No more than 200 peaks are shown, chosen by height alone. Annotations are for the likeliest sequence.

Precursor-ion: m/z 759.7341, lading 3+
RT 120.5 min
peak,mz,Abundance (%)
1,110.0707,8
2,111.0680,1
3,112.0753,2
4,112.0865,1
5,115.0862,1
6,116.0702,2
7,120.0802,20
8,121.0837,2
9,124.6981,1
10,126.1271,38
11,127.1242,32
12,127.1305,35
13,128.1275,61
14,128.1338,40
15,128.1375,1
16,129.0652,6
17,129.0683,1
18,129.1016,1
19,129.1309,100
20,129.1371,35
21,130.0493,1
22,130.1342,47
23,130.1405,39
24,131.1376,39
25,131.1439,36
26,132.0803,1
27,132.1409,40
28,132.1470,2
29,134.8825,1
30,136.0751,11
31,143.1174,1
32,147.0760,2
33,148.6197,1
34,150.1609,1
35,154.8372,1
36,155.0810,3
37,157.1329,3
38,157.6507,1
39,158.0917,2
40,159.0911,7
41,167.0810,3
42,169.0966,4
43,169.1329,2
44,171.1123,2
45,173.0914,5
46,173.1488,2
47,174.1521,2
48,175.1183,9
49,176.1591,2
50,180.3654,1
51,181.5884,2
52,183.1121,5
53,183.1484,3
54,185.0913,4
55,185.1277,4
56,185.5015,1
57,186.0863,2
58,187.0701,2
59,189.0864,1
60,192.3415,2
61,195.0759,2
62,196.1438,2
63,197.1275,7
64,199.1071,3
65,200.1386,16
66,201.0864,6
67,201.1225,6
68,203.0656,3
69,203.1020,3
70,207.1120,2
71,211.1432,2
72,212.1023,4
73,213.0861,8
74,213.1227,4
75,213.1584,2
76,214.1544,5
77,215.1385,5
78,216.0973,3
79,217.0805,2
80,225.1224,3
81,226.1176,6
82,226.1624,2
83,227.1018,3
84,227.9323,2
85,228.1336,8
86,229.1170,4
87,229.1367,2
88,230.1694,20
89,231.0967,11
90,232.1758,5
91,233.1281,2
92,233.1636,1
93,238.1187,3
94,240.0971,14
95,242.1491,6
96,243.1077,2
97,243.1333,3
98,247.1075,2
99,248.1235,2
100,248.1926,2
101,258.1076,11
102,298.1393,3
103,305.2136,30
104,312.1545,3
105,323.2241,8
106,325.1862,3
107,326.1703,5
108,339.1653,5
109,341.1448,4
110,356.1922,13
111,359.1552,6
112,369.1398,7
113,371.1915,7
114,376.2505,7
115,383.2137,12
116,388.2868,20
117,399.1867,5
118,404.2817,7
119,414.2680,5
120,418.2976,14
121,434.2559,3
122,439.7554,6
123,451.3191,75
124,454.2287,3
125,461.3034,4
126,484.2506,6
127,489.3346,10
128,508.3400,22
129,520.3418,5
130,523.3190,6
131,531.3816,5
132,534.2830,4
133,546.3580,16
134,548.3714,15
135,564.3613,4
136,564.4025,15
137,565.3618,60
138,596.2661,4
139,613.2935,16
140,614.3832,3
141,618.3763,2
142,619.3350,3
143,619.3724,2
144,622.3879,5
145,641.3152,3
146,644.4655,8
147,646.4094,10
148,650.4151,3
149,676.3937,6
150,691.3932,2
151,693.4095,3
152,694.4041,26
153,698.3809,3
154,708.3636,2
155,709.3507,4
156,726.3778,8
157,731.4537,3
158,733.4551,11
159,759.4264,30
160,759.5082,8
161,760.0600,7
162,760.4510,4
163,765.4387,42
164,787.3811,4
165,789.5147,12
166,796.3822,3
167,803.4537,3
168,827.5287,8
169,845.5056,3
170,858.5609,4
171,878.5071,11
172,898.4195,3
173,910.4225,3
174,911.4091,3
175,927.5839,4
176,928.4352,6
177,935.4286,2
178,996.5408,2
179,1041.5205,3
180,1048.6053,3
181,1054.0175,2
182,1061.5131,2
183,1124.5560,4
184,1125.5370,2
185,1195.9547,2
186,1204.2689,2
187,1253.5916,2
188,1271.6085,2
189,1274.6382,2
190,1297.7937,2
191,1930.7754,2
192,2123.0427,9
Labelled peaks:
m/z 451.3191: y1
m/z 226.1624: y1^2
m/z 508.3400: y2
m/z 565.3618: y3
m/z 694.4041: y4
m/z 765.4387: y5
m/z 228.1336: b2
m/z 356.1922: b3
m/z 484.2506: b4
m/z 613.2935: b5
m/z 726.3778: b6
m/z 928.4352: b8
m/z 1041.5205: b9
m/z 1271.6085: b11
m/z 676.3937: y4-H2O
m/z 339.1653: b3-NH3
m/z 596.2661: b5-NH3
m/z 708.3636: b6-H2O
m/z 709.3507: b6-NH3
m/z 796.3822: b7-NH3
m/z 910.4225: b8-H2O
m/z 911.4091: b8-NH3
m/z 1124.5560: b10-H2O
m/z 1125.5370: b10-NH3
m/z 1253.5916: b11-H2O
m/z 200.1386: a2
m/z 698.3809: a6
m/z 240.0971: AEG-H2O internal
m/z 258.1076: AEG internal
m/z 341.1448: TEQ-H2O internal
m/z 359.1552: TEQ internal
m/z 371.1915: QEI internal
m/z 305.2136: whole tag
m/z 126.1271: tag reporter
m/z 127.1242: tag reporter
m/z 127.1305: tag reporter
m/z 128.1275: tag reporter
m/z 128.1338: tag reporter
m/z 128.1375: tag reporter
m/z 129.1309: tag reporter
m/z 129.1371: tag reporter
m/z 130.1342: tag reporter
m/z 130.1405: tag reporter
m/z 131.1376: tag reporter
m/z 131.1439: tag reporter
m/z 132.1409: tag reporter
m/z 132.1470: tag reporter
m/z 229.1367: b2 iso1
Rank 1: NLQQEISDLTEQIAEGGK(+304.21)
Reliability: confident
Mods: a TMTpro tag on K18; Molecular formula: C90[13C]7H162N24[15N]2O36; Error: -0.7 ppm; Matched intensity: 59%; Bond coverage: 13 of 17; Neutral mass: 2276.180 Da

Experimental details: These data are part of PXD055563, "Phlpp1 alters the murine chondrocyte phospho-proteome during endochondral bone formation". Sample source (organism): Mus musculus. Sample details: material: chondrocytes; extract: total protein (unenriched); fraction: 03. Protease: trypsin. Data acquired on Orbitrap Fusion Lumos.